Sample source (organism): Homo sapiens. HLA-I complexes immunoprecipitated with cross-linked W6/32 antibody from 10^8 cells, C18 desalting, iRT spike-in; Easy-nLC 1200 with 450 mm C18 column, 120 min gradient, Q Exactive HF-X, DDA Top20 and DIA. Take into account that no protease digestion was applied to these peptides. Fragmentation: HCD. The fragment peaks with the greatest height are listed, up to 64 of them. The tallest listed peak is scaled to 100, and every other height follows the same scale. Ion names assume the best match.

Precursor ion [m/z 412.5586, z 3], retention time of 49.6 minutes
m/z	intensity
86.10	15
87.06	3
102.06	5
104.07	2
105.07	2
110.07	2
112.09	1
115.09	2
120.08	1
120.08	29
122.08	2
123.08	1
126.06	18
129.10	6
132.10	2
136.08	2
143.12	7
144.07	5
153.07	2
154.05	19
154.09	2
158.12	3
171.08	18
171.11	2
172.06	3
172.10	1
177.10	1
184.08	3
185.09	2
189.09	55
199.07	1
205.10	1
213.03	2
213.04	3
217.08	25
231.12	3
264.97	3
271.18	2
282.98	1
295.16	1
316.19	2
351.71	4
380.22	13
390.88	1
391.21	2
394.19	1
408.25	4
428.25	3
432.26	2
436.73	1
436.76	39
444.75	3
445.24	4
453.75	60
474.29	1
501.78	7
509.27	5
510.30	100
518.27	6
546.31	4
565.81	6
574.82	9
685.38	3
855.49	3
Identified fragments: 132.10 = y1+, 432.26 = y4+, 546.31 = y5+, 351.71 = y6++, 408.25 = y7++, 436.76 = y8++, 510.30 = y9++, 574.82 = y10++, 217.08 = b2+, 271.18 = y2-NH3+, 685.38 = y6-NH3+, 855.49 = y8-NH3+, 428.25 = y8-NH3++, 501.78 = y9-NH3++, 565.81 = y10-H2O++, 199.07 = b2-H2O+, 394.19 = b7-NH3++, 189.09 = a2+, 143.12 = internal-GI-CO, 171.11 = internal-GI, 177.10 = internal-FG-CO, 205.10 = internal-FG, 474.29 = internal-FGIR, 86.10 = immonium L/I, 87.06 = immonium N, 102.06 = immonium E, 112.09 = immonium R-NH3, 120.08 = immonium F
Interpretation: SEFGIRNGSRL
Estimated probability: 99%
Could also be: nothing close
Modified residues: none
Molecular formula: C52H86N18O17
Monoisotopic mass: 1234.6418 Da
Precursor error: +9.8 ppm
Explained intensity: 62%
Organism: Homo sapiens
Measured neutral mass: 1234.654 Da
Order not shown by the fragments: G8-R10